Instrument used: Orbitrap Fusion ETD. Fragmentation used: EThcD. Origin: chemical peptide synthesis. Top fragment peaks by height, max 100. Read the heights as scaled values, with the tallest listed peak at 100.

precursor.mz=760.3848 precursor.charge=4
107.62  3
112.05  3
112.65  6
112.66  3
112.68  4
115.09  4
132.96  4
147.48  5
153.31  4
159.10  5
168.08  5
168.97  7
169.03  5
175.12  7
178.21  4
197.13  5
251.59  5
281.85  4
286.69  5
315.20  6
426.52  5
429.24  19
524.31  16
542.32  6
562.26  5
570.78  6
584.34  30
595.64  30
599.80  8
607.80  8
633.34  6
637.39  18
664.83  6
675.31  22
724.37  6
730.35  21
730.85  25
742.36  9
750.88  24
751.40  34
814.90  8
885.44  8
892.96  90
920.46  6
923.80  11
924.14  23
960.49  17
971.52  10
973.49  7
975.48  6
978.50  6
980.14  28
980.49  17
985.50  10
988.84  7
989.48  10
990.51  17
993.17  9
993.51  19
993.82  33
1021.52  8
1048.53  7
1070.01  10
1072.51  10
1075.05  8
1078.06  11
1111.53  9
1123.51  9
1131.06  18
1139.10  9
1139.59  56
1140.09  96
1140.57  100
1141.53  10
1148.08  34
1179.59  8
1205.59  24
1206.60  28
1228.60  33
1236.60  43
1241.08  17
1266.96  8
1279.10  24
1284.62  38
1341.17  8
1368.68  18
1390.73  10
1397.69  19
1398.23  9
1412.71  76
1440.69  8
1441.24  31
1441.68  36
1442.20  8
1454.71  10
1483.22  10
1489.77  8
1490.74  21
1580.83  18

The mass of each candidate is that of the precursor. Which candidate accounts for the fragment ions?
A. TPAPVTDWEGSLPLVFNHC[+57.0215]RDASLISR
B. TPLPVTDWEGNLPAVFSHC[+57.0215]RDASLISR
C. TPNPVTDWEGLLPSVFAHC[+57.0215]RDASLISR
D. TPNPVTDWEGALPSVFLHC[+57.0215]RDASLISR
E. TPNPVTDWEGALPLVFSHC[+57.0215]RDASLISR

Option: A; peptide: TPAPVTDWEGSLPLVFNHC[+57.0215]RDASLISR. Matched b, y, c and z ions per candidate: 30 for A, 13 for B, 14 for C, 14 for D and 14 for E.

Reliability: 99%
Annotated peaks: 159.10 z1; 175.12 y1; 197.13 internal-PV; 584.34 c6; 595.64 y15 3+; 599.80 z10 2+; 607.80 y10 2+; 633.34 y16 3+; 664.83 y11 2+; 724.37 y19 3+; 730.35 z12 2+; 730.85 z12 2+ 13C; 885.44 c8; 892.96 y15 2+; 923.80 y24 3+; 924.14 y24 3+ 13C; 1021.52 y18 2+; 1070.01 c19 2+; 1078.06 z19 2+; 1123.51 b11-H2O; 1131.06 b20-NH3 2+; 1141.53 b11; 1148.08 c20 2+; 1205.59 c21 2+; 1228.60 z21 2+; 1236.60 y21 2+; 1241.08 c22 2+; 1279.10 z22 2+; 1284.62 c23 2+; 1341.17 c24 2+; 1368.68 c13; 1397.69 c25 2+; 1412.71 z25 2+; 1441.24 c26 2+; 1580.83 c15